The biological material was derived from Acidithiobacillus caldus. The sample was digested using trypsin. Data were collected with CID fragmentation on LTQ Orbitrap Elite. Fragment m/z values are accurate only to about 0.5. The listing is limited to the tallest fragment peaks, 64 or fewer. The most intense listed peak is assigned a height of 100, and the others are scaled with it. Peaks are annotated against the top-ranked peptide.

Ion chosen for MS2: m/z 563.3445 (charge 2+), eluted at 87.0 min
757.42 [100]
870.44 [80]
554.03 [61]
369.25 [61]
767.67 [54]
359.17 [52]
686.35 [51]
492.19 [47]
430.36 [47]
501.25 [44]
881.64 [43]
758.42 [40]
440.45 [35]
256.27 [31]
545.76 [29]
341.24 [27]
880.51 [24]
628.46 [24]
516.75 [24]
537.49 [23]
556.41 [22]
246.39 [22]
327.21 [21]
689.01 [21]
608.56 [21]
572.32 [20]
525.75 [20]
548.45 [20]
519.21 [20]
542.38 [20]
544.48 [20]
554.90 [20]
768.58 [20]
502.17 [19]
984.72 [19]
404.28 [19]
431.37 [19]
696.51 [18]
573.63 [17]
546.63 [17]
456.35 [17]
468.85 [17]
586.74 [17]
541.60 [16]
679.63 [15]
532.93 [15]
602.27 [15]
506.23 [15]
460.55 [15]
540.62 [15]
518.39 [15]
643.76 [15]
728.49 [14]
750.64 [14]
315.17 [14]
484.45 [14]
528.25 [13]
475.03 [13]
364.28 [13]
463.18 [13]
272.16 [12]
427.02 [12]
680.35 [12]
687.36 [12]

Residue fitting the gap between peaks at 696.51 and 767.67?
Observed difference: 71.16. Matching residue: alanine (A). Residue mass: 71.04.

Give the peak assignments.
256.27  b3
341.24  a4 or y3-H2O
359.17  y3
369.25  b4
430.36  y4
431.37  y4 M+1
440.45  b5
492.19  y10++
501.25  y5
502.17  y5 M+1
572.32  y6
686.35  y7
687.36  y7 M+1
696.51  b8
757.42  y8
758.42  y8 M+1
767.67  b9
768.58  b9 M+1
870.44  y9
880.51  b10

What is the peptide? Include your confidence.
AAIIANAAAIAR
Reliability: 0.99
Alternative assignments: none

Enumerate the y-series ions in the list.
y3, y4, y5, y6, y7, y8, y9 and y10.